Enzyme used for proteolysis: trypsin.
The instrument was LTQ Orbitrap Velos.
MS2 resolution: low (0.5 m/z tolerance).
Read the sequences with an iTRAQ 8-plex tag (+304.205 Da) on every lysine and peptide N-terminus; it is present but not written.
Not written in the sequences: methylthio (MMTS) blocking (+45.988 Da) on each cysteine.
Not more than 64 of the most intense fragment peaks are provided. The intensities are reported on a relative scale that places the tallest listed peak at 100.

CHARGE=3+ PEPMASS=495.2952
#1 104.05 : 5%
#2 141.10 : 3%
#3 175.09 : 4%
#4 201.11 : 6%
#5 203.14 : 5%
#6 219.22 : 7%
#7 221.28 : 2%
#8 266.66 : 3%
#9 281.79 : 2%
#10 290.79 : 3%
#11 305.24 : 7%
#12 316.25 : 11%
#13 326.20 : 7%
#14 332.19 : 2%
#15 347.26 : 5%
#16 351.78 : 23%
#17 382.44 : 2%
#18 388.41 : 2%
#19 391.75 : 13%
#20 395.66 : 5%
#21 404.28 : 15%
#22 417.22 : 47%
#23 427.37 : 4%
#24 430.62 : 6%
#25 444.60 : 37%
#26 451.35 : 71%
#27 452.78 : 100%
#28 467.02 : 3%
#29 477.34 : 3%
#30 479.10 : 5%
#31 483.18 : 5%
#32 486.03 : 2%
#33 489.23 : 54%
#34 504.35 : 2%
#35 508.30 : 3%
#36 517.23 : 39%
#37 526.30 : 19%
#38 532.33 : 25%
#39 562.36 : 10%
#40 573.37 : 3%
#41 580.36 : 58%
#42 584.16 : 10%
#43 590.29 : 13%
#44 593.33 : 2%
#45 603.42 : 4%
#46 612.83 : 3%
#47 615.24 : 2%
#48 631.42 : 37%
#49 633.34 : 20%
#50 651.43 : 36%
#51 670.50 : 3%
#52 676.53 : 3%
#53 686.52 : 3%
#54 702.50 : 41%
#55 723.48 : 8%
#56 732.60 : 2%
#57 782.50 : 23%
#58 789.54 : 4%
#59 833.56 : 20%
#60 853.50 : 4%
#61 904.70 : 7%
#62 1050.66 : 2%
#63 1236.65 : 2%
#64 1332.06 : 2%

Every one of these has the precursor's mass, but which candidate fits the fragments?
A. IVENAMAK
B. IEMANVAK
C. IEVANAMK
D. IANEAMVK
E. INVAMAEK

The answer is INVAMAEK, option E. Compare the matched b and y ions: 2 for A, 1 for B, 1 for C, 4 for D and 14 for E.

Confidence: high, 99%
Identified fragments: [(104.05, "imm(M)"), (290.79, "y2^2"), (316.25, "b3^2"), (326.20, "y3^2"), (351.78, "b4^2"), (391.75, "y4^2"), (417.22, "b5^2"), (427.37, "y5^2"), (451.35, "y1"), (452.78, "b6^2"), (489.23, "parent-H2O^3"), (504.35, "a2"), (508.30, "b7-H2O^2"), (517.23, "b7^2"), (532.33, "b2"), (562.36, "y2-H2O"), (580.36, "y2"), (603.42, "a3"), (631.42, "b3"), (633.34, "y3-H2O"), (651.43, "y3"), (702.50, "b4"), (782.50, "y4"), (833.56, "b5"), (853.50, "y5"), (904.70, "b6")]